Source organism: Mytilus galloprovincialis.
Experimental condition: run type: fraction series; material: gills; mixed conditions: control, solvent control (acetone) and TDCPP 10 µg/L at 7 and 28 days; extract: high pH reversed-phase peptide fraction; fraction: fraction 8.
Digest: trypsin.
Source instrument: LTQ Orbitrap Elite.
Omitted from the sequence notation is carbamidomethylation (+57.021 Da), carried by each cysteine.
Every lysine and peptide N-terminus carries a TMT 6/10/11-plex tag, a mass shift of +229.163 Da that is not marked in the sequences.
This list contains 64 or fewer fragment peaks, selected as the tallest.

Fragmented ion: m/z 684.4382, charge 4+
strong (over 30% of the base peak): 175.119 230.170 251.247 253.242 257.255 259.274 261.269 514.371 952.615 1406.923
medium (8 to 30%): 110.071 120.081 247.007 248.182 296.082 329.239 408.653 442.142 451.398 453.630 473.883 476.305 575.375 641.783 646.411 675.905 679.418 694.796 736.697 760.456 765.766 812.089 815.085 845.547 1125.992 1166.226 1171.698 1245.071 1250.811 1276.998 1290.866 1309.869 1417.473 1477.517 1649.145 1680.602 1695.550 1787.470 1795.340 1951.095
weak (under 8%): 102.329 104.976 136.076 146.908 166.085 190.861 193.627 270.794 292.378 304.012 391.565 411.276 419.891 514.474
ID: VFVANPNKPKPILDILLR
Match confidence: firm
PTMs: only the fixed ones | Chemical formula: C121[13C]12H223N28[15N]3O29 | Calculated monoisotopic mass: 2733.7242 Da | Cleavages seen: 10 of 17 | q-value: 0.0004 | Protein's organism: Mytilus galloprovincialis | Precursor neutral mass: 2733.724 Da | Residues the ladder does not order: P6-K8, P11-D14
Labelled peaks: 120.081 = imm F, 175.119 = y1, 230.170 = cleaved tag, 329.239 = b1, 476.305 = b2, 514.371 = y4, 575.375 = b3, 646.411 = b4, 760.456 = b5, 952.615 = y8, 1309.869 = y9, 1406.923 = y10